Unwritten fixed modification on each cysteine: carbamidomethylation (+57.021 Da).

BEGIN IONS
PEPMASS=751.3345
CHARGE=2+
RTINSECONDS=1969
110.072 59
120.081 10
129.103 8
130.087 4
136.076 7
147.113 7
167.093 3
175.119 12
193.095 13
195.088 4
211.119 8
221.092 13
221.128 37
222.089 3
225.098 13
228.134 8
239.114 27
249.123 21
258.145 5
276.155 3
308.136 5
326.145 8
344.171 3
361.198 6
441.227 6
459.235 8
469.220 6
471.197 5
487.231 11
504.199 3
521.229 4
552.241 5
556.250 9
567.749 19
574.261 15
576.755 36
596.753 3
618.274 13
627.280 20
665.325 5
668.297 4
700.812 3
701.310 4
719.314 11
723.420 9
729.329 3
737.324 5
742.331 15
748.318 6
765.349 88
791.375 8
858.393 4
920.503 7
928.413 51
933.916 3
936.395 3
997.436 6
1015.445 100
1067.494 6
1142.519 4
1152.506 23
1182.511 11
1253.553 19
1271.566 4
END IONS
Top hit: TFTHSYPFCWR, confident
Molecular formula: C71H92N18O17S
Backbone bonds with an ion: 10 of 10
Protein match: Isoleucine--tRNA ligase, cytoplasmic (IARS1, P41252)
Position in protein: 392-402
Organism: Homo sapiens
Neutral mass: 1500.654 Da
Peak identities: y7 (1015.445), y5 (765.349), H immonium (110.072), y6 (928.413), a2 (221.128), y8^2 (576.755), TH internal (239.114), y8 (1152.506), b2 (249.123), y9^2 (627.280), y9 (1253.553), y8-18^2 (567.749), precursor-18^2 (742.331), b5 (574.261), HS internal (225.098), y9-18^2 (618.274), y1 (175.119), b4 (487.231), b6-18 (719.314), F immonium (120.081), b5-18 (556.250), THS internal (326.145), a4 (459.235), TH-28 internal (211.119), Y immonium (136.076), y7-18 (997.436), y5-17 (748.318), b4-18 (469.220), y2 (361.198), b6 (737.324), THS-18 internal (308.136), y4 (668.297), y10^2+i (701.310), y3 (521.229), y2-17 (344.171), y10^2 (700.812), y3-17 (504.199)

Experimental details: Sample organism: Homo sapiens. Sample conditions: run type: fraction series; strain: Hep3B; material: cells; health: hepatocellular carcinoma; method: Q Exactive, data-dependent LC-MS/MS; fraction: fraction 16. Fragmentation was carried out by HCD.